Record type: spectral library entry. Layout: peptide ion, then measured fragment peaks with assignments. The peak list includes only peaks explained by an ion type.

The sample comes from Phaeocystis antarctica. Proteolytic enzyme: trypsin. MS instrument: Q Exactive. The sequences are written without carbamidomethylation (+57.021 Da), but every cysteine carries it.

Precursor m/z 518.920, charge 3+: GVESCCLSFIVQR
[120.081,100.00] "imm F"
[129.102,81.64] "a2"
[133.043,17.81] "imm C(cam)"
[157.097,27.32] "b2"
[158.091,12.05] "y1-NH3"
[173.128,15.54] "int LS-CO"
[175.119,42.09] "y1"
[183.113,10.20] "int LS-H2O"
[201.123,42.97] "int LS"
[229.117,13.98] "int VE"
[286.151,13.34] "y2-NH3"
[303.177,15.00] "y2"
[402.245,46.75] "y3"
[515.329,40.58] "y4"
[662.403,29.13] "y5"
[749.431,46.41] "y6"
P(correct): 0.99

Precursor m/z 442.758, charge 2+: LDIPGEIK
[70.066,16.26] "imm P"
[84.045,2.79] "imm E-H2O"
[84.081,9.41] "imm K-NH3"
[86.097,100.00] "imm L/I"
[102.055,3.54] "imm E"
[129.102,9.49] "y1-H2O"
[130.086,3.12] "y1-NH3"
[147.112,6.12] "y1"
[155.081,2.59] "int PG"
[201.123,8.89] "a2"
[229.118,11.16] "b2"
[260.197,5.09] "y2"
[272.161,2.40] "y5 2+"
[284.124,12.06] "int PGE"
[397.207,5.62] "int IPGE"
[446.262,2.50] "y4"
[543.312,18.01] "y5"
[656.402,3.21] "y6"
[771.423,1.78] "y7"
P(correct): 0.99